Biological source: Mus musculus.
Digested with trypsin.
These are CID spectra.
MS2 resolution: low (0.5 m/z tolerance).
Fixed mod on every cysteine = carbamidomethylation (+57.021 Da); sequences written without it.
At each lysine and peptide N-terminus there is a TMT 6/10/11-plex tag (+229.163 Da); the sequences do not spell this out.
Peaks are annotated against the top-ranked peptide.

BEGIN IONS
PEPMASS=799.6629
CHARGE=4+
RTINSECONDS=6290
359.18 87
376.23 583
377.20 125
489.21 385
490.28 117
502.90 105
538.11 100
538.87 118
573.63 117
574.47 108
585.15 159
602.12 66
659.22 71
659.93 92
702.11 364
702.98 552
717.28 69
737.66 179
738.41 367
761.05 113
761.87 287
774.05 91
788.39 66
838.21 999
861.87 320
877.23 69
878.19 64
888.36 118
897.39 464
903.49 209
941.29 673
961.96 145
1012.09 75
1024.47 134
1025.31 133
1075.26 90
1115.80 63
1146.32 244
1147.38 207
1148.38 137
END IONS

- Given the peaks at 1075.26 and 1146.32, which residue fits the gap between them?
  Gap 71.06: alanine (A), residue mass 71.04.

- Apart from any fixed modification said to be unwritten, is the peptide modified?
  None.

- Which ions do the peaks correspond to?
  376.23  y1
489.21  y2
602.12  y3
717.28  y4
861.87  y13^2
897.39  y14^2
961.96  y15^2
585.15  b3
1075.26  b8
1146.32  b9
737.66  b12^2
838.21  b14^2
1024.47  b17^2
377.20  y1+i
490.28  y2+i
1147.38  b9+i

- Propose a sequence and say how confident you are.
  EPESFNAAAQEAEAPYISIACDLIK (99%)

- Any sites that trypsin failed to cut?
  Missed sites: 0.